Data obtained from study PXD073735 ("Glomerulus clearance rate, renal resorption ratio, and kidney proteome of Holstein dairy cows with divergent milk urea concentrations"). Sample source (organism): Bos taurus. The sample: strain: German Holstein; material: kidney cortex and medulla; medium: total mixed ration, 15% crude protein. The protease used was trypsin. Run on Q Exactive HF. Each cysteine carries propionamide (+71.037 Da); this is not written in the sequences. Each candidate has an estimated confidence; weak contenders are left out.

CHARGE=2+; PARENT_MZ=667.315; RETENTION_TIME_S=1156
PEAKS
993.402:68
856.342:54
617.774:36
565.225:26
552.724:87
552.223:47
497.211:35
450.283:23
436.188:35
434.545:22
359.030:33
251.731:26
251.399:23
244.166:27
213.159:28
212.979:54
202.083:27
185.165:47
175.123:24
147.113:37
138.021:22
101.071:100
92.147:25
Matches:
#1 VLQHYQECDK [high]
PTMs: only the fixed ones
Molecular formula: C57H88N16O19S
Calculated mass: 1332.6132 Da
Explained intensity: 66%
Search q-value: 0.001
Protein match: Mitochondrial carrier homolog 2 (MTCH2, Q9N285)
Location: 91-100
Species: Bos taurus
Ions assigned:
101.071	imm. Q
147.113	y1
185.165	a2
213.159	b2
436.188	y3
497.211	y7++
552.223	y8-H2O++
552.724	y8-NH3++
565.225	y4
617.774	y9++
856.342	y6
993.402	y7